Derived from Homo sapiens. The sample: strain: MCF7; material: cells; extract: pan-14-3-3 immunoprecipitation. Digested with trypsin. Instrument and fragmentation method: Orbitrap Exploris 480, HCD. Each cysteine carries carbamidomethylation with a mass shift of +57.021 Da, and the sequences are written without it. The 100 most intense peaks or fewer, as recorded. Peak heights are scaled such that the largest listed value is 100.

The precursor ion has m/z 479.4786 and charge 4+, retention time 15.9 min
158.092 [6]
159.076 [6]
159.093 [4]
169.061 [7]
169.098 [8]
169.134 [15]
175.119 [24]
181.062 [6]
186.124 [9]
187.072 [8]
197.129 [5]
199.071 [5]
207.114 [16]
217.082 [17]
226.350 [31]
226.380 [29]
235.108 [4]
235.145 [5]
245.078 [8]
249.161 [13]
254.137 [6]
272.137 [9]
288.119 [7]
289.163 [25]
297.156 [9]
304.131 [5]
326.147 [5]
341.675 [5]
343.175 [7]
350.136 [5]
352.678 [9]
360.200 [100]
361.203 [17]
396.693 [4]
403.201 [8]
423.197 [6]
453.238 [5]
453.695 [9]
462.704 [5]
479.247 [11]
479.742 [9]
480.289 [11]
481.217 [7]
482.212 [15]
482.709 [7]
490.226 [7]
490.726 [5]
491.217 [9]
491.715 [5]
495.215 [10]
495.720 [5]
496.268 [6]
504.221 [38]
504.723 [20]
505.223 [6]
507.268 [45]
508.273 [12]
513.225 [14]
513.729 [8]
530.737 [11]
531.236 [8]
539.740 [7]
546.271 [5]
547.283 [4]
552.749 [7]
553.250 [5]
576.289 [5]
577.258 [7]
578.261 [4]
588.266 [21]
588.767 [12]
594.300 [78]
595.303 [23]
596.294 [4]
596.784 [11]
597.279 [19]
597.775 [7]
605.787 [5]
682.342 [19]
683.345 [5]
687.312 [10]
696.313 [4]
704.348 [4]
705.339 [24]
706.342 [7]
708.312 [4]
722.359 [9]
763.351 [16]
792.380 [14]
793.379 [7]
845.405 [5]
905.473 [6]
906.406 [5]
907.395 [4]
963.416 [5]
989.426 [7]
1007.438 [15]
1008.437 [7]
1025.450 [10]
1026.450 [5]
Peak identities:
y1-NH3: 158.092
a2: 159.076
b2-H2O: 169.061
internal-PA: 169.098
y1: 175.119
b2: 187.072
internal-SF-CO: 207.114
internal-SF: 235.108
y4^2+: 254.137
y2-NH3: 272.137
y2: 289.163
internal-PAQ: 297.156
y3-NH3: 343.175
b3: 350.136
y6-H2O^2+: 352.678
y3: 360.200
y3 isotope: 361.203
b8-H2O^2+: 453.695
b8^2+: 462.704
b9-H2O^2+: 504.221
b9-H2O^2+ isotope: 504.723
b9-H2O^2+ 2nd isotope: 505.223
y4: 507.268
y4 isotope: 508.273
b9^2+: 513.225
b9^2+ isotope: 513.729
b10-H2O^2+: 552.749
b10-H2O^2+ isotope: 553.250
y5-H2O: 576.289
b11-H2O^2+: 588.266
b11-H2O^2+ isotope: 588.767
y5: 594.300
y5 isotope: 595.303
b11^2+: 597.279
b11^2+ isotope: 597.775
b13-NH3^2+: 696.313
y6-H2O: 704.348
y6-NH3: 705.339
y6-NH3 isotope: 706.342
y6: 722.359
b9-H2O: 1007.438
b9-H2O isotope: 1008.437
b9: 1025.450
b9 isotope: 1026.450
Peptide candidates:
1. EGYVSHHNTPAQSFANR, very high, 99%
Modifications: none
Molecular formula: C82H119N27O27
Calculated monoisotopic mass: 1913.8769 Da
Precursor mass error: +4.4 ppm
Explained intensity: 59%
Bond coverage: 10 of 16
Taxon: Homo sapiens
Observed mass: 1913.885 Da